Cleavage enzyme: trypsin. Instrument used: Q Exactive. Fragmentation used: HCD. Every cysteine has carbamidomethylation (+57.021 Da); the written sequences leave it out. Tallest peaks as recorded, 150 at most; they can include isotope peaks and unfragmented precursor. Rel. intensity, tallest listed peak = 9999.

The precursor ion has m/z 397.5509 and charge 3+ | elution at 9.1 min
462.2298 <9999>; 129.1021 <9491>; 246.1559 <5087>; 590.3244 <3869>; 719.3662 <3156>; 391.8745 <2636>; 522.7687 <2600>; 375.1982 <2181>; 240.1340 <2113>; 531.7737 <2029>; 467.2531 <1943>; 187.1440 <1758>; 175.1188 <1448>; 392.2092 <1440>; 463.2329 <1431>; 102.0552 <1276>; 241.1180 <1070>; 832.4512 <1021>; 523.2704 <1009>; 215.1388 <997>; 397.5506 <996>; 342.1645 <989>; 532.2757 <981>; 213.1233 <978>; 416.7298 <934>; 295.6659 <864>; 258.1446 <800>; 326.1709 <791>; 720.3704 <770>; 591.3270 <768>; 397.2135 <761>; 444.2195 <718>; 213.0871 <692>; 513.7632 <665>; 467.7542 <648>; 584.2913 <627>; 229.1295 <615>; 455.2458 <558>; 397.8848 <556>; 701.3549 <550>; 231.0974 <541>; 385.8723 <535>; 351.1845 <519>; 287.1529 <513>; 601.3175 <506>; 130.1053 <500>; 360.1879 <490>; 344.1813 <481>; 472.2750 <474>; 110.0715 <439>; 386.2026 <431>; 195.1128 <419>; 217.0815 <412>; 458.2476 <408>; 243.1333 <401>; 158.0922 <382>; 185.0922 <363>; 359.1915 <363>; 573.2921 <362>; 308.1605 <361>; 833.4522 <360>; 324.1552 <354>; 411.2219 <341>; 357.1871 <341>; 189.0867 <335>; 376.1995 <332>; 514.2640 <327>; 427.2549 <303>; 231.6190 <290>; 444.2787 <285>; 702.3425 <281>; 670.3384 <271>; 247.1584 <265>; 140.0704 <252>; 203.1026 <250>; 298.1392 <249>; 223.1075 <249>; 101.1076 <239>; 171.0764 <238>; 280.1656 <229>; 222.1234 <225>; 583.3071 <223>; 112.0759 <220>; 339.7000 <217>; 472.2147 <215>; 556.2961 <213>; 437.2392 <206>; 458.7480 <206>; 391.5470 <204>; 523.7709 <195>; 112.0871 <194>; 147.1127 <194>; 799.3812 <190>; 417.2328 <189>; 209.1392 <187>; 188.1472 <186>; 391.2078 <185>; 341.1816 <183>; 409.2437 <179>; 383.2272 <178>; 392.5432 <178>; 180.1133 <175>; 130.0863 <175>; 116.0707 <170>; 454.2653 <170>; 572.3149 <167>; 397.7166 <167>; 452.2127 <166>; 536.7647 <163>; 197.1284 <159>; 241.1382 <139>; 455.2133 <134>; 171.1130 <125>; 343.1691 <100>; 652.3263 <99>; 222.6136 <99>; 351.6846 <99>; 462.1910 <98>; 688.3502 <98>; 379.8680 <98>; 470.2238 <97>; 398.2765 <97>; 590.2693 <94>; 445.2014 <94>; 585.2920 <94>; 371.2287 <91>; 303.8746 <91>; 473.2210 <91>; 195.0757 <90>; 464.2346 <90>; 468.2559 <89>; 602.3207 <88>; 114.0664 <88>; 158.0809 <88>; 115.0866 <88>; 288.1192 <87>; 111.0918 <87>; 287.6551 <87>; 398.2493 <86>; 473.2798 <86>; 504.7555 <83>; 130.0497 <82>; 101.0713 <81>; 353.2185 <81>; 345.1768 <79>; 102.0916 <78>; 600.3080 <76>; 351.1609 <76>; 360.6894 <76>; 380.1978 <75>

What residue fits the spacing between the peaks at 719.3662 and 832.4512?
The difference is 113.0850, which corresponds to leucine or isoleucine (L/I), residue mass 113.0841.

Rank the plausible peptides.
- EKTLEAEKSR (probable, 95%)

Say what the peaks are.
* 101.11 = imm(K)
* 102.06 = a1
* 112.09 = imm(R-NH3)
* 158.09 = y1-NH3
* 175.12 = y1
* 240.13 = b2-H2O
* 241.12 = b2-NH3
* 241.14 = b2-H2O iso1
* 258.14 = b2
* 287.15 = y5-NH3^2+
* 287.66 = y5-NH3^2+ iso1
* 295.67 = y5^2+
* 326.17 = TLE-H2O internal
* 341.18 = b3-H2O
* 342.16 = b3-NH3
* 343.17 = b3-NH3 iso1
* 344.18 = TLE internal
* 345.18 = EKS internal
* 351.18 = y6-H2O^2+
* 351.68 = y6-H2O^2+ iso1
* 359.19 = b3
* 360.19 = y6^2+
* 360.69 = y6^2+ iso1
* 391.55 = parent-H2O^3+
* 391.87 = parent-NH3^3+
* 392.21 = parent-NH3^3+ iso1
* 392.54 = parent-NH3^3+ iso2
* 397.55 = parent^3+
* 397.88 = parent^3+ iso1
* 416.73 = y7^2+
* 417.23 = y7^2+ iso1
* 444.28 = a4
* 454.27 = b4-H2O
* 455.25 = b4-NH3
* 458.25 = y8-H2O^2+
* 458.75 = y8-H2O^2+ iso1
* 467.25 = y8^2+
* 467.75 = y8^2+ iso1
* 468.26 = y8^2+ iso2
* 472.28 = b4
* 473.28 = b4 iso1
* 572.31 = y5-H2O
* 573.29 = y5-NH3
* 583.31 = b5-H2O
* 584.29 = b5-NH3
* 585.29 = b5-NH3 iso1
* 590.32 = y5
* 591.33 = y5 iso1
* 601.32 = b5
* 602.32 = b5 iso1
* 701.35 = y6-H2O
* 702.34 = y6-NH3
* 719.37 = y6
* 720.37 = y6 iso1
* 832.45 = y7
* 833.45 = y7 iso1

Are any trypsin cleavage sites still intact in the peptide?
Yes: after K2 and K8 (2 in all).

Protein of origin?
Cingulin-like protein 1 (CGNL1, Q0VF96), residues 995 to 1004.